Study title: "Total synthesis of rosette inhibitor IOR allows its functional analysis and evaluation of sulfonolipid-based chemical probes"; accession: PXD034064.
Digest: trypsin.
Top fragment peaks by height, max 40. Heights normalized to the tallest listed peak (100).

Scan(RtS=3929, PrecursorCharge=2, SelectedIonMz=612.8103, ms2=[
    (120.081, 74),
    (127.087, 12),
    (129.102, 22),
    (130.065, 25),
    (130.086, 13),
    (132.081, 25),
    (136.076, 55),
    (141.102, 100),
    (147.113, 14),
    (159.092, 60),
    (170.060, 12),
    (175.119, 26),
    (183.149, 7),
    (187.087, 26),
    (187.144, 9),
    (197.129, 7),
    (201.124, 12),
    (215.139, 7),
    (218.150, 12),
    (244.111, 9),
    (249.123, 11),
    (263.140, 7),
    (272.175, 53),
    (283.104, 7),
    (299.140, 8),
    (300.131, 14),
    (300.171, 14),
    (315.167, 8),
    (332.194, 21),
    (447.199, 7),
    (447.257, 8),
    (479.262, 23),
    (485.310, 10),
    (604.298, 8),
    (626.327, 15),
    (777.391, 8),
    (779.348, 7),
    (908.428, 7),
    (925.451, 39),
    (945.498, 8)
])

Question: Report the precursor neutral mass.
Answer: Taking the proton mass 1.00728 off the m/z and then multiplying by 2 gives 1223.606 Da.

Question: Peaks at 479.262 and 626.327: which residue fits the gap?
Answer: Gap: 147.065 | Match: phenylalanine (F) | Residue mass: 147.068

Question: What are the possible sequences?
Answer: LWGNQFFNAK (very strong, 99%)

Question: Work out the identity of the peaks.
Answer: {"120.081": "imm. F", "129.102": "y_1-H2O", "130.086": "y_1-NH3", "147.113": "y_1", "159.092": "imm. W", "201.124": "y_2-NH3", "218.150": "y_2", "272.175": "a_2", "300.131": "GNQ internal", "300.171": "b_2", "315.167": "y_3-NH3", "332.194": "y_3", "447.199": "GNQF internal", "479.262": "y_4", "604.298": "precursor-NH3^2", "626.327": "y_5", "908.428": "y_8-NH3", "925.451": "y_8"}